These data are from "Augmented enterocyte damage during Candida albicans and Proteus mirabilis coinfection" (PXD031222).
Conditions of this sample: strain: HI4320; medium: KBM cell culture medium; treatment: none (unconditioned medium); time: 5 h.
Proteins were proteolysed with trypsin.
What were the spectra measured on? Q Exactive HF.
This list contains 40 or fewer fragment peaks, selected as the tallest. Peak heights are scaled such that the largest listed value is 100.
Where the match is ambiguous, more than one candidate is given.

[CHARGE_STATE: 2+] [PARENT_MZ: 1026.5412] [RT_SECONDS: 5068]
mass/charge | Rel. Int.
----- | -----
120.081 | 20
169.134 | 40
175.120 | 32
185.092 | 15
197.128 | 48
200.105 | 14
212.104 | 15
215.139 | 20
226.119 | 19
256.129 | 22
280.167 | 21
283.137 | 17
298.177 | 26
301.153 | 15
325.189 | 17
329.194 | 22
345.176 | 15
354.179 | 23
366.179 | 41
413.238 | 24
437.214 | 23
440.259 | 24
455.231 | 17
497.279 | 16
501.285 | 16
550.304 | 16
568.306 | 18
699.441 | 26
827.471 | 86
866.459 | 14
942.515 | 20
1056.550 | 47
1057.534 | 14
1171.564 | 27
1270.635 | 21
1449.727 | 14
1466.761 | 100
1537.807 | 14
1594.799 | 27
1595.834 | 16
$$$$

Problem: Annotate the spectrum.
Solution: 175.120 -> y1 +R | 329.194 -> y3 +GP | 501.285 -> y5 +TA | 827.471 -> y8 +NVI | 942.515 -> y9 +N(deam) | 1056.550 -> y10 +N | 1171.564 -> y11 +D | 1270.635 -> y12 +V | 1466.761 -> y14 +PV | 1537.807 -> y15 +A | 1594.799 -> y16 +G | 215.139 -> b2 +LT | 1449.727 -> y14-NH3 | 197.128 -> b2-H2O | 298.177 -> b3-H2O | 497.279 -> b6-H2O | 568.306 -> b7-H2O | 200.105 -> internal AAG | 226.119 -> internal GAP | 301.153 -> internal TAAG | 325.189 -> internal GAPV | 345.176 -> internal TTAA

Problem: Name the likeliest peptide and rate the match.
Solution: LTTAAGAPVVDNN(deam)NVITAGPR (0.95)